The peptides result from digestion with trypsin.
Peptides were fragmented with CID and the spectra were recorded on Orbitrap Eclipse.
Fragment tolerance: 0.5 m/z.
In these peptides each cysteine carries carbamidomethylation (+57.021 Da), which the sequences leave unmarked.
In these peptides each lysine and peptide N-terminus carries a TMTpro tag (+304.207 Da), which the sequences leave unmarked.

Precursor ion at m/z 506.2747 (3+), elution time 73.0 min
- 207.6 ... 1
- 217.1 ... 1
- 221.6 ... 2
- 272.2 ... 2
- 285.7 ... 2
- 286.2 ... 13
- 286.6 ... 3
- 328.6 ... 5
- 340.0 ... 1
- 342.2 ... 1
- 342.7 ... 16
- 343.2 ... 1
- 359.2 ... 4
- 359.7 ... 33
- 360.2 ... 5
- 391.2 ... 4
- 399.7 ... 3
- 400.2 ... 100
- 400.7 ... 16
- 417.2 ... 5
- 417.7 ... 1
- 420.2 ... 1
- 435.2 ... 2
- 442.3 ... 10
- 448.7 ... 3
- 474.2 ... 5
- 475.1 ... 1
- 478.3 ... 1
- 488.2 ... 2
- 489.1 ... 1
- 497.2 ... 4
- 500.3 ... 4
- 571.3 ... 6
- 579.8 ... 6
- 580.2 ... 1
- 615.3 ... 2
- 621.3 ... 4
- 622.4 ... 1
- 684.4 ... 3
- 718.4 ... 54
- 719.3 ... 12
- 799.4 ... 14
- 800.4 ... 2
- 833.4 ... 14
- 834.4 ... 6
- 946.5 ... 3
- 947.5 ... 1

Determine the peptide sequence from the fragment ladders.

The precursor at m/z 506.2747, charge 3+, has a neutral mass of 1515.802 Da.

y series (read from the C-terminus; start 19.018, water plus a proton):
y? 359.2: +340.2 = a gap that this step does not resolve
y? 474.2: +115.0 = D
y? 621.3: +147.1 = F
y? 718.4: +97.1 = P
y? 833.4: +115.0 = D
y? 946.5: +113.1 = L/I
Step from the last y ion to MH+: 570.3 = a gap that may be E + H, after taking off the terminal +304.21 (this step gives no order)

b ladder (N-terminus first), start = proton (1.007):
b1 442.3: +441.3 = H with the terminal +304.21
b2 571.3: +129.0 = E
b3 684.4: +113.1 = L/I
b4 799.4: +115.0 = D

Together the steps give HELDPFD<340.2>, with each open stretch written as its mass. Any L could be I.

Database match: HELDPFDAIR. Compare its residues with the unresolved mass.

Gap 340.2 -> AIR (340.222)
Calculated mass 1515.801 Da; observed 1515.802 Da.

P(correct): 99%
Interpreted peaks: 221.6 -> b1^2; 286.2 -> b2^2; 342.7 -> b3^2; 359.2 -> y3; 359.7 -> y6^2; 400.2 -> b4^2; 417.2 -> y7^2; 442.3 -> b1; 448.7 -> b5^2; 474.2 -> y4; 475.1 -> y4 M+1; 500.3 -> precursor-18^3; 571.3 -> b2; 579.8 -> b7^2; 621.3 -> y5; 622.4 -> y5 M+1; 684.4 -> b3; 718.4 -> y6; 719.3 -> y6 M+1; 799.4 -> b4; 800.4 -> b4 M+1; 833.4 -> y7; 834.4 -> y7 M+1; 946.5 -> y8; 947.5 -> y8 M+1